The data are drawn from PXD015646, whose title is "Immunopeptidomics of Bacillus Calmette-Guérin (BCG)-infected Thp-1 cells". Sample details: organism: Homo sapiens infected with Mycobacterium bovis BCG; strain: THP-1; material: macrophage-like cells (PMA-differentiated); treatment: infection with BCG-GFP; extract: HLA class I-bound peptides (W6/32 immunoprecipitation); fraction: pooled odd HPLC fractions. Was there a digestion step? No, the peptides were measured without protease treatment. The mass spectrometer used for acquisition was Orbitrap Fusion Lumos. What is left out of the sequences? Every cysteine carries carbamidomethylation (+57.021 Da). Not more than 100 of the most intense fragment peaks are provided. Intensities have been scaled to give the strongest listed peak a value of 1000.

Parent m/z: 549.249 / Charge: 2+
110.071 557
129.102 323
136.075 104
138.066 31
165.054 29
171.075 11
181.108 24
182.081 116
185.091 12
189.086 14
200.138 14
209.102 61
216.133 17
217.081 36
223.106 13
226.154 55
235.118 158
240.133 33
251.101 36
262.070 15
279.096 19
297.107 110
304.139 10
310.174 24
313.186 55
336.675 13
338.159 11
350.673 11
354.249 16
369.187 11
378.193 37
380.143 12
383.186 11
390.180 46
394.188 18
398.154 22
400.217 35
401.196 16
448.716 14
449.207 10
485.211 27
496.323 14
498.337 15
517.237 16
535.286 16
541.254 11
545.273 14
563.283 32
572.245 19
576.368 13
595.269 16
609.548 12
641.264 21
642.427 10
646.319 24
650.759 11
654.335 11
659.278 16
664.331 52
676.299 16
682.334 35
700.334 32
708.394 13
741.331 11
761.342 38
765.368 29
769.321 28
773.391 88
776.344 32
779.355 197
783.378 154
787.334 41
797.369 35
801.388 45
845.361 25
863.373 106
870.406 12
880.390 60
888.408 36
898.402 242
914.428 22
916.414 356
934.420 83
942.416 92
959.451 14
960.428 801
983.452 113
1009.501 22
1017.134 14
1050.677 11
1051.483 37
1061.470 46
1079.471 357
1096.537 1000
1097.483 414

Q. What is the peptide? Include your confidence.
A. HPSKSYTDY, probability 0.99

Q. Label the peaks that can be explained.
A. immonium H = 110.071, immonium Y = 136.075, y1 = 182.081, int(PS) = 185.091, int(TD-CO) = 189.086, int(SK) = 216.133, int(TD) = 217.081, int(SY-CO) = 223.106, b2 = 235.118, int(SY) = 251.101, y2-H2O = 279.096, y2 = 297.107, b3-H2O = 304.139, int(PSK) = 313.186, b6^2+ = 350.673, y3-H2O = 380.143, y3 = 398.154, int(PSKS) = 400.217, b7^2+ = 401.196, int(PSKSY) = 563.283, int(PSKSYT) = 664.331, b6-H2O = 682.334, b6 = 700.334, a7 = 773.391, y6 = 776.344, b7-H2O = 783.378, b7 = 801.388, y7-H2O = 845.361, y7 = 863.373, b8-H2O = 898.402, b8 = 916.414, y8-H2O = 942.416, y8 = 960.428, parent = 1097.483
Likely also present: HAFESSQKY, charge 2, m/z 548.76; its peaks: b2 = 209.102, y2 = 310.174, b4 = 485.211, b5 = 572.245, b6 = 659.278, b7 = 787.334, y7 = 888.408